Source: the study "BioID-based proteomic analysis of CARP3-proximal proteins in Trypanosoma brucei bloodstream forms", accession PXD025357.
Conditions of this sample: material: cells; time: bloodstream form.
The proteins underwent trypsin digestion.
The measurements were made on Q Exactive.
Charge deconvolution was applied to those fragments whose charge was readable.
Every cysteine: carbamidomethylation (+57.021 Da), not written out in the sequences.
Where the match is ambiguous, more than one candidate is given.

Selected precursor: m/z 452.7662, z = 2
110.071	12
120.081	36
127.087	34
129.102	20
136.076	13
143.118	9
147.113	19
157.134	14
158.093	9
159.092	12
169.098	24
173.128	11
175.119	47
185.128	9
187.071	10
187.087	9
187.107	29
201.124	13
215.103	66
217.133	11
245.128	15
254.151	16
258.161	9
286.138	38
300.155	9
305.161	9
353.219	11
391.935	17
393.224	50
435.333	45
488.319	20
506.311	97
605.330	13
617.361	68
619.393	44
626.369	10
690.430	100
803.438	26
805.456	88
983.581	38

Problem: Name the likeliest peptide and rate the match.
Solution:
1. VDALIAFR - 99%

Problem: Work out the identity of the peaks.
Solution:
690.430	y6
506.311	y4
805.456	y7
215.103	b2
393.224	y3
175.119	y1
619.393	y5
286.138	b3
120.081	Imm-F
187.107	a2
157.134	internal-AL-CO
187.071	internal-DA
300.155	internal-DAL
158.093	y1-NH3
185.128	internal-AL
305.161	y2-NH3

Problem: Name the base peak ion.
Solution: The ion y6 gives the peak at m/z 690.430; it corresponds to the last 6 residues (ALIAFR), charge 1+.

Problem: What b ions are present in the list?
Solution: b2 and b3.